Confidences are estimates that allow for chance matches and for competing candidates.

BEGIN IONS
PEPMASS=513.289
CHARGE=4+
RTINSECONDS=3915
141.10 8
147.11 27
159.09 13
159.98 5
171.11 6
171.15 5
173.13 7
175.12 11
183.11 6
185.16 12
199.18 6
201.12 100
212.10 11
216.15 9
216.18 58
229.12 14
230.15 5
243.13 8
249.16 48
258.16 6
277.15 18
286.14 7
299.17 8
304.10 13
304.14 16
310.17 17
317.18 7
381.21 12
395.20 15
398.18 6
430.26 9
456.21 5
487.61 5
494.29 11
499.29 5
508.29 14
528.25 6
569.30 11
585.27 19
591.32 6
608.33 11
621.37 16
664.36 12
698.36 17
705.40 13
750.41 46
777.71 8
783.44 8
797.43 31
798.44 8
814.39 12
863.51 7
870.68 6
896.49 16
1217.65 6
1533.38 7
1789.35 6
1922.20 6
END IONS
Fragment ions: y1 at 147.11 | y2 at 310.17 | y3 at 381.21 | y4 at 494.29 | y5 at 608.33 | y6 at 705.40 | b2 at 230.15 | b3 at 317.18 | b3++ at 159.09 | b4 at 430.26 | b6 at 664.36 | b3-H2O at 299.17
Leading candidate: KTSISFLSRPDLPNLAYK
Estimated confidence: 0.99
Modifications: none; Share of listed intensity explained: 18%; Bonds covered: 10 of 17; Protein: Palmitoyl-protein thioesterase ABHD10, mitochondrial (ABHD10, Q5E9H9); Residues: 52-69; Order taken from the database: K1-T2, S5-F6, L7-L12

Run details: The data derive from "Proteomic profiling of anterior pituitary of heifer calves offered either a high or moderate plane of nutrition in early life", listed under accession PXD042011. The biological material was derived from Bos taurus. Recorded for this sample: material: anterior pituitary; time: 21 weeks of age. Proteolysis was carried out with trypsin. Acquired on Q Exactive HF with HCD.